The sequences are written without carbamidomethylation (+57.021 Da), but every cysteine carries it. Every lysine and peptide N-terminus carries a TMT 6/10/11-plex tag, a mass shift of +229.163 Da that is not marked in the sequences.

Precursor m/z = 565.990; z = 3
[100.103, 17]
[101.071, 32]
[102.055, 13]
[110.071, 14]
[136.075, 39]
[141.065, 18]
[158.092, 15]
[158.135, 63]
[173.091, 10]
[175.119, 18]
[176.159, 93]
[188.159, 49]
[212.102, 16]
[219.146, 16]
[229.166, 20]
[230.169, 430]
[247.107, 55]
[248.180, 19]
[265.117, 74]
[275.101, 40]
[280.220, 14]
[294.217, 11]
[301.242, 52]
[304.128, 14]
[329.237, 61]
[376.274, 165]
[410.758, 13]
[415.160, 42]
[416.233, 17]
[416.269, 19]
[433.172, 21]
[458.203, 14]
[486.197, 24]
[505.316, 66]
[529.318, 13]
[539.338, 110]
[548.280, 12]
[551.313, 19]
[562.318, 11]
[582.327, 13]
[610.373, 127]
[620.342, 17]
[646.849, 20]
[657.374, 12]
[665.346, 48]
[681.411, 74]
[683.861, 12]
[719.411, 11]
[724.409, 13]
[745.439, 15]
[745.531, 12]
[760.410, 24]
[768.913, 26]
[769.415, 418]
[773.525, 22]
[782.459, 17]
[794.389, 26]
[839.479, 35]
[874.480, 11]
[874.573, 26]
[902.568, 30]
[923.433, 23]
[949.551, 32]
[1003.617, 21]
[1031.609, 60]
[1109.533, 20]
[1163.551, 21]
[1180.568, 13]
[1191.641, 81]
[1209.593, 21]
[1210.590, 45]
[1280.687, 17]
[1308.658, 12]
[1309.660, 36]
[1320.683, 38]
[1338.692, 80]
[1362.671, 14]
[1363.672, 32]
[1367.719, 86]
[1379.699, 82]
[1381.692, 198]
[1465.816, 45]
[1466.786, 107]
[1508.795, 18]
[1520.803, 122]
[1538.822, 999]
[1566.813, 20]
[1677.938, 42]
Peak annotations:
376.274 → y1
505.316 → y2
665.346 → y3
794.389 → y4
923.433 → y5
1280.687 → y6
1367.719 → y7
329.237 → b1
416.269 → b2
773.525 → b3
902.568 → b4
1031.609 → b5
1191.641 → b6
1320.683 → b7
301.242 → a1
745.531 → a3
874.573 → a4
1003.617 → a5
102.055 → E immonium
230.169 → cleaved tag
Interpretation: VSKEECEK (99%)
Formula: C64[13C]12H129N14[15N]3O23S | Calculated monoisotopic mass: 1694.9482 Da | Explained intensity: 26% | Cleavages seen: 7 of 7 | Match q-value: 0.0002 | Protein match: Death domain-containing protein (NEMVEDRAFT_v1g237924, A7RFT1) | Position in protein: 340-347 | Protein's organism: Nematostella vectensis

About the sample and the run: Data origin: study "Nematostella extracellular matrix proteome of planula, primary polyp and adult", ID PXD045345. The sample was sourced from Nematostella vectensis. Sample conditions: material: decellularized mesoglea (extracellular matrix). Peptides were produced with trypsin as the protease. The mass spectrometer used for acquisition was Q Exactive.